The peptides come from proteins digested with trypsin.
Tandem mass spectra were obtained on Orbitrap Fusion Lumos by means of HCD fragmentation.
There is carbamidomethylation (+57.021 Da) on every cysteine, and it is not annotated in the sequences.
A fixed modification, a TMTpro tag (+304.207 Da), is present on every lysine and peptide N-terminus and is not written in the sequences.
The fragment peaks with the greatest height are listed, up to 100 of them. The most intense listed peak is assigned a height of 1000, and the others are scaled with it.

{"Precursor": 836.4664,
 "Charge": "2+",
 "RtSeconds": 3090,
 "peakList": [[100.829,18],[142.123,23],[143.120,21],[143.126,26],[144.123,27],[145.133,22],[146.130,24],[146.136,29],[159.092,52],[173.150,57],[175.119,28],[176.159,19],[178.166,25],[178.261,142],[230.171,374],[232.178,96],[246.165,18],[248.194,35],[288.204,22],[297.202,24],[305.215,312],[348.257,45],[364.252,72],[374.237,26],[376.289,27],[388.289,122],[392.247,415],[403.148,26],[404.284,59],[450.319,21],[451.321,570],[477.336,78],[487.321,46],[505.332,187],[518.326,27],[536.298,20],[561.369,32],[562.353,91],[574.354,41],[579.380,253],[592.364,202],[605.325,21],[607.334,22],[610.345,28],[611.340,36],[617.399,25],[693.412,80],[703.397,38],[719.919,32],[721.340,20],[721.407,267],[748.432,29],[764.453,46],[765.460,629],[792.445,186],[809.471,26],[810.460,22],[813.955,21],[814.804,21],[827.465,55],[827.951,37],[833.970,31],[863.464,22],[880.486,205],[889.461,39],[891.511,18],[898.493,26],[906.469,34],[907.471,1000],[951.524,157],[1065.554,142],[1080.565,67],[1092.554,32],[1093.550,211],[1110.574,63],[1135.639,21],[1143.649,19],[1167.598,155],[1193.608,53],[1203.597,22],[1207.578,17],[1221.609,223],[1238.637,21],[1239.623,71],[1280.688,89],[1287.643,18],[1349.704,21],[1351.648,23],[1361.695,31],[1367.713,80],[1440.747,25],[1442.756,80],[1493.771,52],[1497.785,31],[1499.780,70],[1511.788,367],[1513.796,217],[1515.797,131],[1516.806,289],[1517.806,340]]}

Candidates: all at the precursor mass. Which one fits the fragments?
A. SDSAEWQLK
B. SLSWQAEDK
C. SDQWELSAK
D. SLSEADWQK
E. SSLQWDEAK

D.

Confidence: near certain, 99%
Ions assigned: 159.09 (imm(W)), 305.22 (intact tag), 364.25 (a1), 392.25 (b1), 403.15 (internal SEAD), 451.32 (y1), 477.34 (a2), 487.32 (b2-H2O), 505.33 (b2), 561.37 (y2-H2O), 562.35 (y2-NH3), 574.35 (b3-H2O), 579.38 (y2), 592.36 (b3), 693.41 (a4), 703.40 (b4-H2O), 721.41 (b4), 748.43 (y3-NH3), 764.45 (a5), 765.46 (y3), 792.45 (b5), 827.47 (precursor-H2O(2+)), 827.95 (precursor-NH3(2+)), 863.46 (y4-NH3), 880.49 (y4), 889.46 (b6-H2O), 907.47 (b6), 951.52 (y5), 1065.55 (a7), 1080.57 (y6), 1093.55 (b7), 1167.60 (y7), 1193.61 (a8), 1203.60 (b8-H2O), 1221.61 (b8), 1280.69 (y8)